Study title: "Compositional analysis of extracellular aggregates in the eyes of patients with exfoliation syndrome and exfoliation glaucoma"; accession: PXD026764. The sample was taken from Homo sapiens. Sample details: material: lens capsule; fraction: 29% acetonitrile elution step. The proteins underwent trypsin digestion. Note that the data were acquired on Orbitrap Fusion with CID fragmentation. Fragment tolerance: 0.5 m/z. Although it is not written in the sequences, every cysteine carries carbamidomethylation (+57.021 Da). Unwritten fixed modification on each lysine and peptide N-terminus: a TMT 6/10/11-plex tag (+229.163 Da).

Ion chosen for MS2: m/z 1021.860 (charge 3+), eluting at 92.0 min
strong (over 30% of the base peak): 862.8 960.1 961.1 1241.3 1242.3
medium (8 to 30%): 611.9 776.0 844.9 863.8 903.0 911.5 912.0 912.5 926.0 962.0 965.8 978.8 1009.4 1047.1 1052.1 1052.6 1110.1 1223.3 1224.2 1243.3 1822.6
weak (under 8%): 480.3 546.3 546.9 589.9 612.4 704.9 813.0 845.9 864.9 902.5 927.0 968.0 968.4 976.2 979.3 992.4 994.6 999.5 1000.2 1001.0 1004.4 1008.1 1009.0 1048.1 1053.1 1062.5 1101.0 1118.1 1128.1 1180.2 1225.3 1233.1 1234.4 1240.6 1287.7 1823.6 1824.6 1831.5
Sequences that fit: {"YSFWLTTIPEQ(+0.98)SFQ(+0.98)GSPSADTLK": "75%"}
Neutral mass: 3062.558 Da
Fragment matches:
960.1,y7
1241.3,b8
1242.3,b8 isotope
961.1,y7 isotope
912.0,y15++
1223.3,b8-H2O
1224.2,b8-H2O isotope
1047.1,y8
1052.6,b16++
926.0,b5
903.0,y15-H2O++ or y15-NH3++
1110.1,b7-H2O
1822.6,y15
704.9,y4
1823.6,y15 isotope
589.9,y3
1048.1,y8 isotope
813.0,b4
480.3,y7++
927.0,b5 isotope
968.4,y16++
1287.7,b21++